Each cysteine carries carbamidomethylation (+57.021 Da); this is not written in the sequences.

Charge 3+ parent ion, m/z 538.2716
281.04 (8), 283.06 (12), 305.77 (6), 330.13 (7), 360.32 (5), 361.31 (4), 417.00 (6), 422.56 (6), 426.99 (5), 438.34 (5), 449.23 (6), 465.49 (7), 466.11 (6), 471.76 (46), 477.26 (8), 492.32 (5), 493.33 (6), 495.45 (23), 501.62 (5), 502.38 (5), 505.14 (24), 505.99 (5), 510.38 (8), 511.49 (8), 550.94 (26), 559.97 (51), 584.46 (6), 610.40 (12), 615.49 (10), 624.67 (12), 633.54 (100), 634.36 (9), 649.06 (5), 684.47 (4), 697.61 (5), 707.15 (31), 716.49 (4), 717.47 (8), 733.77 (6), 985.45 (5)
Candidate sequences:
#1 EAFFEHLEATYKK (almost certain, 99%)
Mods: none
Chemical formula: C76H109N17O22
Theoretical neutral mass: 1611.7933 Da
Error: -0.2 ppm
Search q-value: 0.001
Measured neutral mass: 1611.793 Da
Stretches of unproven order: E1-A2, E5-H6, L7-E8, A9-K13
Assigned peaks:
426.99,y7++
471.76,y11+++
477.26,b4-H2O+
495.45,b4+ or y8++
502.38,b8++
550.94,y9-H2O++
559.97,y9++
610.40,y5+
624.67,y10-H2O++ or b5+
633.54,y10++
707.15,y11++

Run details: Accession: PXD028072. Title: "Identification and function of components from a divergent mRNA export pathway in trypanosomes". The sample derives from Trypanosoma cruzi Dm28c. Conditions of this sample: strain: Dm28c; genotype: wild type. Digestion protease: trypsin. The spectra were recorded on LTQ Orbitrap XL ETD. Expect fragment mass errors of up to 0.5 m/z.